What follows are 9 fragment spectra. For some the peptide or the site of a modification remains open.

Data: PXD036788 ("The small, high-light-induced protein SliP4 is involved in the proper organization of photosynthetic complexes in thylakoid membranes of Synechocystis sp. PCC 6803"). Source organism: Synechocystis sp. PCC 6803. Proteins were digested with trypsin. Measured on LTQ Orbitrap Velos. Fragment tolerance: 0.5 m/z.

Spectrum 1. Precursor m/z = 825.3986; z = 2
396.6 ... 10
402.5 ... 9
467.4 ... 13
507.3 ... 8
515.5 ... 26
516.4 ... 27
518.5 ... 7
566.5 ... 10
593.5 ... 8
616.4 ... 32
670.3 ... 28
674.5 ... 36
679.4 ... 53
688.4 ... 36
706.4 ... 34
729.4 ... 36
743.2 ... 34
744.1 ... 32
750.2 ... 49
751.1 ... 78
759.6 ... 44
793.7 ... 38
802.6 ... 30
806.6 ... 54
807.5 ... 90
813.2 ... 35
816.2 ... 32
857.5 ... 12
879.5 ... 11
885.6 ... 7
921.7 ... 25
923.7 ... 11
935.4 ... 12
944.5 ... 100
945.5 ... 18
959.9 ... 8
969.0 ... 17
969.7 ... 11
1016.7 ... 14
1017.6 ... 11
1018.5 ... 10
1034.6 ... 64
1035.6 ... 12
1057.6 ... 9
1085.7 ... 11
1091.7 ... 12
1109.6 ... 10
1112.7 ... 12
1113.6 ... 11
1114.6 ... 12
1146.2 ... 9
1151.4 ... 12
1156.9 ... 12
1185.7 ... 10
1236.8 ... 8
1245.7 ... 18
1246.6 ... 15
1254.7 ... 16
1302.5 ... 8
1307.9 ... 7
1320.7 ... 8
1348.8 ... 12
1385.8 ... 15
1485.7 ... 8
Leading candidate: GLAYSTISQLGYM[Oxidation]VM
Confidence in the match: likely
Could also be: GLAYSTISQLGYMVM[Oxidation] [unlikely]
Fragment matches, assuming the first: {"b_6": 593.5, "y_5": 616.4, "b_7-H2O": 688.4, "b_7": 706.4, "y_6": 729.4, "precursor-H2O++": 816.2, "y_7": 857.5, "y_8": 944.5, "y_8 iso1": 945.5, "b_10-H2O": 1016.7, "b_10": 1034.6, "b_10 iso1": 1035.6, "y_9": 1057.6, "b_11": 1091.7, "b_12-H2O": 1236.8, "y_11": 1245.7, "y_11 iso1": 1246.6, "b_12": 1254.7}

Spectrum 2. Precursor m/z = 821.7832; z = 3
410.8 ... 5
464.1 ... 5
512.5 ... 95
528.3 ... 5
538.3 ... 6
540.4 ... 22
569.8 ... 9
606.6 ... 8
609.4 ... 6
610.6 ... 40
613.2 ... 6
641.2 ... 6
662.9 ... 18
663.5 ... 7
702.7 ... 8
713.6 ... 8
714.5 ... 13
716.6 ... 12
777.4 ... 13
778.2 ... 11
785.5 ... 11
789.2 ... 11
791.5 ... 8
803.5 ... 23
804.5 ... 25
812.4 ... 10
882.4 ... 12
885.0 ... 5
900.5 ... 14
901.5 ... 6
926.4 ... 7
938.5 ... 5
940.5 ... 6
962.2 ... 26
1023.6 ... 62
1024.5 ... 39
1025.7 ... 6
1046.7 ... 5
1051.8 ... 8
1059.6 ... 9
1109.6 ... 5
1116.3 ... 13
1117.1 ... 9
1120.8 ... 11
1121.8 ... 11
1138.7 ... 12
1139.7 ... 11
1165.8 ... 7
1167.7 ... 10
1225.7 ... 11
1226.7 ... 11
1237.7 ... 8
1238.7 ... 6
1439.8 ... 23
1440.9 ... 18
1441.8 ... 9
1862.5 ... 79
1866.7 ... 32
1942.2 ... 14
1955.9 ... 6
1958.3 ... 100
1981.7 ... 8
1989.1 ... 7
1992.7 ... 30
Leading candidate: LLAELPVSDLSVSDPPIEEIIGR at M+1
Confidence in the match: probable
Molecular formula: C110H184N26O37 | Explained intensity: 42% | Residues whose order the peaks leave open: L1-L5, P6-V12, S13-D14, P16-I17, E18-I20, G22-R23
Fragment matches: {"y_8++": 464.1, "y_9++": 512.5, "b_5": 540.4, "b_11++ or y_10++": 569.8, "a_6": 609.4, "b_12-H2O++": 610.6, "y_12++ or b_13++": 662.9, "y_6": 716.6, "y_18++": 962.2, "y_9": 1023.6, "y_9 iso1": 1024.5, "b_20++": 1059.6, "y_21-H2O++": 1109.6, "b_21++": 1116.3, "y_10 or b_11": 1138.7, "y_11": 1225.7, "b_12": 1237.7, "b_12 iso1": 1238.7, "b_14": 1439.8, "b_14 iso1": 1440.9}

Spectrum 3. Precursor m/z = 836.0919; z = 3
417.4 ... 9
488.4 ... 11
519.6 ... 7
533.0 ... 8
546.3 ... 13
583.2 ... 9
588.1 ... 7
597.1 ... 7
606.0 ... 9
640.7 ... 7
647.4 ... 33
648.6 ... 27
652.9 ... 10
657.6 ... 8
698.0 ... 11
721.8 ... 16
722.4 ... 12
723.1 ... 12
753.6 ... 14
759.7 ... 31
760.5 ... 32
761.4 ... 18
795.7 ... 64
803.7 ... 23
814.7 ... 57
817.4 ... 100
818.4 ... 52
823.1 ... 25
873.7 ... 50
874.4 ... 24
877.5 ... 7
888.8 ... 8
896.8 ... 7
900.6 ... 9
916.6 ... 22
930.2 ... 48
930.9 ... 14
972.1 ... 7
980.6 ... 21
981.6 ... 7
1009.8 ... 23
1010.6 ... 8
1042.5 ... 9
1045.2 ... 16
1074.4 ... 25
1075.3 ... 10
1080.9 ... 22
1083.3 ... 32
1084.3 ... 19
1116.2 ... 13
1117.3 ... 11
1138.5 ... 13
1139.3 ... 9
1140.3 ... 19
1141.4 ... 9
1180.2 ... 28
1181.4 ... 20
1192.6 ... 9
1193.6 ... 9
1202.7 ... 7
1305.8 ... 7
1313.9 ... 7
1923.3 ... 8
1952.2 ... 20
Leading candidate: TEKEELVAHYLEM[Oxidation]VGLTEAAQK at M+1
Confidence in the match: confident
Molecular formula: C109H177N27O38S | Explained intensity: 61% | Residues whose order the peaks leave open: E5-L6, V7-A8
Fragment matches: {"y_4": 417.4, "b_4": 488.4, "b_9++": 519.6, "y_5": 546.3, "y_11-H2O++": 588.1, "y_11++": 597.1, "y_6": 647.4, "b_11++": 657.6, "b_12++": 721.8, "y_7": 760.5, "y_7 iso1": 761.4, "b_13++": 795.7, "y_14++": 803.7, "y_8": 817.4, "y_8 iso1": 818.4, "b_15++": 873.7, "y_16++": 888.8, "b_8": 900.6, "y_9": 916.6, "b_16++": 930.2, "b_17++": 980.6, "y_18++": 1009.8, "b_18++": 1045.2, "y_19++": 1074.4, "b_19++": 1080.9, "b_20++": 1116.2, "y_20++": 1138.5, "b_21++": 1180.2, "y_11": 1192.6, "y_21-H2O++": 1193.6, "y_21++": 1202.7, "y_12": 1305.8, "b_11": 1313.9}

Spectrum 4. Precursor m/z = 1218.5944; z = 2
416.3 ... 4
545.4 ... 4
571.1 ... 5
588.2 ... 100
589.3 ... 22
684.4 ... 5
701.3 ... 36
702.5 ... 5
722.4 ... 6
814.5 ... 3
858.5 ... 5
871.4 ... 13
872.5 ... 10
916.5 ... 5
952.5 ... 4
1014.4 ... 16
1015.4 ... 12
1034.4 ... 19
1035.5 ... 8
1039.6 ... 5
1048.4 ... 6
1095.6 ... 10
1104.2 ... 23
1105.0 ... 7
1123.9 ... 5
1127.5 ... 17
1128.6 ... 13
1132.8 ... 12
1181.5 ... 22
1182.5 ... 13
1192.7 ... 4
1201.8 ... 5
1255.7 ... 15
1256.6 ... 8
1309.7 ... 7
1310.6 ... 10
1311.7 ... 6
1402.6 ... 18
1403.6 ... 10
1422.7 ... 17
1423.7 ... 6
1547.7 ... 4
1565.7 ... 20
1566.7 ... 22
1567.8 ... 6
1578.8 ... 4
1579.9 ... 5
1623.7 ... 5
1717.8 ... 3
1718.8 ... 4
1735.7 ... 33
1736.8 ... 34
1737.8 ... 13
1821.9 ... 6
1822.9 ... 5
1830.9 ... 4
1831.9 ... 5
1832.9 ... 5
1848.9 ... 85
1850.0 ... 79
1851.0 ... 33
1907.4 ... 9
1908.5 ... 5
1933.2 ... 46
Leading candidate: GNDQEAKDGVLQFYGLLPNFGPG
Confidence in the match: confident
Molecular formula: C110H162N28O35 | Explained intensity: 76% | Residues whose order the peaks leave open: G1-A6, K7-D8, G9-V10, P18-F20, G21-G23
Fragment matches: {"y_6-NH3": 571.1, "y_6": 588.2, "y_6 iso1": 589.3, "y_7-NH3": 684.4, "y_7": 701.3, "y_7 iso1": 702.5, "y_8": 814.5, "b_8": 858.5, "y_9": 871.4, "b_10": 1014.4, "b_10 iso1": 1015.4, "y_10": 1034.4, "y_10 iso1": 1035.5, "b_20++": 1104.2, "b_11": 1127.5, "b_11 iso1": 1128.6, "b_21++ or y_21++": 1132.8, "y_11": 1181.5, "y_11 iso1": 1182.5, "b_12": 1255.7, "b_12 iso1": 1256.6, "y_12": 1309.7, "b_13": 1402.6, "b_13 iso1": 1403.6, "y_13": 1422.7, "y_13 iso1": 1423.7, "b_14-H2O": 1547.7, "b_14": 1565.7, "b_14 iso1": 1566.7, "y_15": 1578.8, "b_16-H2O": 1717.8, "b_16": 1735.7, "b_16 iso1": 1736.8, "y_17": 1821.9, "y_17 iso1": 1822.9, "b_17-H2O": 1830.9, "b_17": 1848.9, "b_17 iso1": 1850.0}

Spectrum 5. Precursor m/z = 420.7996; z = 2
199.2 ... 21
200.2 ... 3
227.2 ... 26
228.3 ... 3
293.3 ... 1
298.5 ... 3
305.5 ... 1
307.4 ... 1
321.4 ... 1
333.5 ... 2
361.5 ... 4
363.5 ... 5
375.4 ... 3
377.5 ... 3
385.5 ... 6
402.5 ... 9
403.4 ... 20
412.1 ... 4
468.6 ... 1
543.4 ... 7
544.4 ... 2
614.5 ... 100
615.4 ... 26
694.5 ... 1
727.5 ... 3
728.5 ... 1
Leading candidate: LLAGILLK
Confidence in the match: confident
Molecular formula: C41H77N9O9 | Explained intensity: 73% | Residues whose order the peaks leave open: G4-L7
Fragment matches: {"a_2": 199.2, "b_2": 227.2, "y_5": 543.4, "y_5 iso1": 544.4, "y_6": 614.5, "y_6 iso1": 615.4, "b_7": 694.5, "y_7": 727.5, "y_7 iso1": 728.5}

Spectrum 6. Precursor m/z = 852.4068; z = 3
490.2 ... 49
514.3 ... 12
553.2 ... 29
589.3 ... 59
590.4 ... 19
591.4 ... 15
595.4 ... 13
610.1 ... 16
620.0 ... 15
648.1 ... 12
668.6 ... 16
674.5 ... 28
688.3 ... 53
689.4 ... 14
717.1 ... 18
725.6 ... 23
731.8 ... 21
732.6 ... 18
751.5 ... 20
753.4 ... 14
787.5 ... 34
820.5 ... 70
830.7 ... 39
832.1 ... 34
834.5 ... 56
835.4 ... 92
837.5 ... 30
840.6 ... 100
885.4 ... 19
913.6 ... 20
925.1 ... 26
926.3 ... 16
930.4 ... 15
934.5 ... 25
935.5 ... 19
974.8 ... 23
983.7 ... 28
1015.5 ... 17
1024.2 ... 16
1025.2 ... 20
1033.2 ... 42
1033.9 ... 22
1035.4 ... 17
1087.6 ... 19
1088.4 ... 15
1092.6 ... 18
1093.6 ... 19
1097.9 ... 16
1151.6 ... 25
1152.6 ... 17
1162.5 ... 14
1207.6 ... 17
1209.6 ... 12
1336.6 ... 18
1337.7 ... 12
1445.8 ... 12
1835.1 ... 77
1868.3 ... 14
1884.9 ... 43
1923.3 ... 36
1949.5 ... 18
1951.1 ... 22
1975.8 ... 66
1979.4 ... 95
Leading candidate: QGKEASQGVGYLEDGTM[Oxidation]VVVEEGR at M+1
Confidence in the match: confident
Molecular formula: C106H172N30O41S | Explained intensity: 44% | Residues whose order the peaks leave open: Q1-A5, S6-Q7, G8-V9, G10-Y11, G23-R24
Fragment matches: {"y_4": 490.2, "b_5": 514.3, "b_11++": 553.2, "y_5": 589.3, "y_5 iso1": 590.4, "b_12++": 610.1, "y_12++": 668.6, "b_13++": 674.5, "y_6": 688.3, "y_6 iso1": 689.4, "y_13++": 725.6, "b_14++": 731.8, "b_15-H2O++": 751.5, "y_7": 787.5, "y_15++": 835.4, "b_9": 885.4, "y_17++": 913.6, "b_18-H2O++": 925.1, "y_8": 934.5, "y_8 iso1": 935.5, "b_19++": 983.7, "b_20++": 1033.2, "y_9": 1035.4, "b_11-H2O": 1087.6, "b_11-H2O iso1": 1088.4, "y_10": 1092.6, "b_21++": 1097.9, "b_22++": 1162.5, "y_11": 1207.6, "y_12": 1336.6, "y_12 iso1": 1337.7}

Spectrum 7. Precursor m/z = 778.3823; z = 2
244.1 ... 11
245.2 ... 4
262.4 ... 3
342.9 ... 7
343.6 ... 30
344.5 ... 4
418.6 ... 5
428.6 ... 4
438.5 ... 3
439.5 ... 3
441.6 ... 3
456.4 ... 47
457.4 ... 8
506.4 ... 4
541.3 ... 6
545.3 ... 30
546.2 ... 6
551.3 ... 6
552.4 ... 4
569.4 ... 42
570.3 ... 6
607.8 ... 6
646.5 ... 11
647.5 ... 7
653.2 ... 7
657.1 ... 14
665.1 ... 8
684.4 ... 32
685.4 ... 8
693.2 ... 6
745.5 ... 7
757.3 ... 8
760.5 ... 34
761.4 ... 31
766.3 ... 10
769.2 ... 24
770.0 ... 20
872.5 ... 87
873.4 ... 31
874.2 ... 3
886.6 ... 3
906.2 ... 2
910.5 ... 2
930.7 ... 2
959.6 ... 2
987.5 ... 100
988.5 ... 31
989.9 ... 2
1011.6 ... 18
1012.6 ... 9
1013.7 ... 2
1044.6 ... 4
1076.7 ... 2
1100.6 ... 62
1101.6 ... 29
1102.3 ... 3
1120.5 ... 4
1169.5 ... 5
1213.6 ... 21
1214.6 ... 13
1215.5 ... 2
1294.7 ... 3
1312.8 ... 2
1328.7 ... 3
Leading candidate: DQVIIDPETPADSR
Confidence in the match: confident
Molecular formula: C65H106N18O26 | Explained intensity: 71% | Residues whose order the peaks leave open: D1-Q2, P7-E8, P10-R14
Fragment matches: {"b_2": 244.1, "b_4": 456.4, "b_4 iso1": 457.4, "a_5": 541.3, "y_5": 545.3, "y_5 iso1": 546.2, "b_5": 569.4, "b_5 iso1": 570.3, "y_6": 646.5, "y_12++": 657.1, "b_6": 684.4, "b_6 iso1": 685.4, "precursor-H2O++": 769.2, "y_8": 872.5, "y_8 iso1": 873.4, "b_8": 910.5, "y_9": 987.5, "y_9 iso1": 988.5, "b_9": 1011.6, "b_9 iso1": 1012.6, "y_10": 1100.6, "y_10 iso1": 1101.6, "y_11": 1213.6, "y_11 iso1": 1214.6, "y_12": 1312.8}

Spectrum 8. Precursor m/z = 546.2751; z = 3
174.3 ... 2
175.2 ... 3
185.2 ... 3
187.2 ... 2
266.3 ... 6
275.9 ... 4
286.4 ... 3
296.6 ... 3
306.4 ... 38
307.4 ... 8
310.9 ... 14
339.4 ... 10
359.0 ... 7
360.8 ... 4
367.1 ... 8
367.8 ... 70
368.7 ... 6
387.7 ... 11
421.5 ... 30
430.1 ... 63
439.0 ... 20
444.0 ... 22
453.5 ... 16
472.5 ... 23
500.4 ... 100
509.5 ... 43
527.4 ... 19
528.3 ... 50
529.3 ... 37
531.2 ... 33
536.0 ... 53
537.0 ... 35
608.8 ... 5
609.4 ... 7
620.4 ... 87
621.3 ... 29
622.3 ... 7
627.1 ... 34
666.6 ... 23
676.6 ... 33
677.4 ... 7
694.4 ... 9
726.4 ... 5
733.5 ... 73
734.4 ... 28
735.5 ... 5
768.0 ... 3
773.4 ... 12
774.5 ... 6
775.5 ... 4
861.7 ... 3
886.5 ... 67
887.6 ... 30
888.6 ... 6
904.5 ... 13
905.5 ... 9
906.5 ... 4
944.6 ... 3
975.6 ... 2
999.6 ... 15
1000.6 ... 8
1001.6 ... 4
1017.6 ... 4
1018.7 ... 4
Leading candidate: EGVVGHDPILAQDMR
Confidence in the match: confident
Molecular formula: C69H113N21O23S | Explained intensity: 54% | Residues whose order the peaks leave open: E1-G2, G5-D7, P8-I9, A11-Q12
Fragment matches: {"y_1": 175.2, "b_2": 187.2, "b_3": 286.4, "y_2": 306.4, "y_5++": 310.9, "y_3": 421.5, "b_9-H2O++": 444.0, "y_8++": 472.5, "b_10-H2O++": 500.4, "b_10++": 509.5, "b_11-H2O++": 536.0, "y_5": 620.4, "y_5 iso1": 621.3, "y_11++": 627.1, "b_13++": 666.6, "y_12++": 676.6, "b_7": 694.4, "y_13++": 726.4, "y_6": 733.5, "y_6 iso1": 734.4, "b_8-H2O": 773.4, "b_8-H2O iso1": 774.5, "b_9": 904.5, "b_9 iso1": 905.5, "b_10": 1017.6}

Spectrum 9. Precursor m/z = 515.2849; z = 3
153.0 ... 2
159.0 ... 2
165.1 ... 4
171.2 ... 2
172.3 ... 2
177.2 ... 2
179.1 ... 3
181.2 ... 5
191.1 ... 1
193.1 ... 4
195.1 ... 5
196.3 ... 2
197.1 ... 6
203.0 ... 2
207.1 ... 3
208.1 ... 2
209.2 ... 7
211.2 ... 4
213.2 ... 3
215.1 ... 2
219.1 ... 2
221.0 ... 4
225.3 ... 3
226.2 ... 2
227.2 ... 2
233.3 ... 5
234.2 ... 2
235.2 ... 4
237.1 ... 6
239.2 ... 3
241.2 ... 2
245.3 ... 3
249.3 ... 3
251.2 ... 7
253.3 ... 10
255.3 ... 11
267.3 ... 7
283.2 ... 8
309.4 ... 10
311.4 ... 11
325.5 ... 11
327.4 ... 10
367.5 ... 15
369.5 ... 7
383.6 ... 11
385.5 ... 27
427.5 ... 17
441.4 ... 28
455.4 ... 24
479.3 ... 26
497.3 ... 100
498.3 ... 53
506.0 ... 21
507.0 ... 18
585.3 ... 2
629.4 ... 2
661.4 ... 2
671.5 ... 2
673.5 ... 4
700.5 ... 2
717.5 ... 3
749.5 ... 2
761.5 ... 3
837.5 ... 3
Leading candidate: REVIRQ[Deamidated]VEMLNR
Confidence in the match: unlikely
Could also be: REVIRQVEMLN[Deamidated]R [unlikely]; REVIRQVEMLNR at M+1 [unlikely]
Fragment matches, assuming the first: {"b_6-H2O++ or b_6-NH3++": 383.6, "b_8-H2O++": 497.3, "y_6": 761.5}